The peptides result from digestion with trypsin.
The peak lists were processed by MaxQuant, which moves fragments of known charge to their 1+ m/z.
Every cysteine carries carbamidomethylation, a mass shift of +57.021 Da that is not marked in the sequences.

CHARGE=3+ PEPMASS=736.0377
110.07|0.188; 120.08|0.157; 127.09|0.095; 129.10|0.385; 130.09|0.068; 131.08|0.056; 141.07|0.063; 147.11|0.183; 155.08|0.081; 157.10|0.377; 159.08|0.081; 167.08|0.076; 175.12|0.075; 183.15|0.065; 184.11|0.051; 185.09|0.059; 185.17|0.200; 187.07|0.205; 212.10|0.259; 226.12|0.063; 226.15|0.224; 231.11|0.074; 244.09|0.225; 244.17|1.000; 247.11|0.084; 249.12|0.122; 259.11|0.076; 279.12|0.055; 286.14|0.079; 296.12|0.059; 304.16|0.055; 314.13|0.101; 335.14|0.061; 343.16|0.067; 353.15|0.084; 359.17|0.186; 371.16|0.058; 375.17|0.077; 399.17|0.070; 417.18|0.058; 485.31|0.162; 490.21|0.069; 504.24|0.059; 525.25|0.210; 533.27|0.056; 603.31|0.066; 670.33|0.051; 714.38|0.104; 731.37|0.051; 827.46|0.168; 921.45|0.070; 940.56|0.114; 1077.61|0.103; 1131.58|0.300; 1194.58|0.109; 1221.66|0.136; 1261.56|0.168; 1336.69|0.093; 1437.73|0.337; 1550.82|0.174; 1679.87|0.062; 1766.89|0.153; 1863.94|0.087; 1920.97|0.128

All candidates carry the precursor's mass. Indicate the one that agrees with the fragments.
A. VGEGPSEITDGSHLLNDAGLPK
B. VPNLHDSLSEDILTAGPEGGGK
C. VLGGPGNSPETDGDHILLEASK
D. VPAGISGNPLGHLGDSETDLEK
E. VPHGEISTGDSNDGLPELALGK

Choice A (VGEGPSEITDGSHLLNDAGLPK). b and y ions matched: 18 for A, 2 for B, 1 for C, 1 for D and 1 for E.

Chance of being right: 99%
Ion assignments:
244.17: y2
129.10: a2
157.10: b2
1437.73: y14
244.09: internal GEG
226.15: y2-H2O
187.07: internal GE
110.07: imm(H)
147.11: y1
1550.82: y15
827.46: y8
485.31: y5
1766.89: y17
1221.66: y12
1920.97: y19
940.56: y9
714.38: y7
1077.61: y10
314.13: internal PSE
127.09: internal GP-CO
1336.69: y13
1863.94: y18
159.08: internal GE-CO
155.08: internal GP
286.14: b3
167.08: internal PS-H2O
130.09: y1-NH3
343.16: b4
1679.87: y16
185.09: internal PS
296.12: internal PSE-H2O
371.16: internal EGPS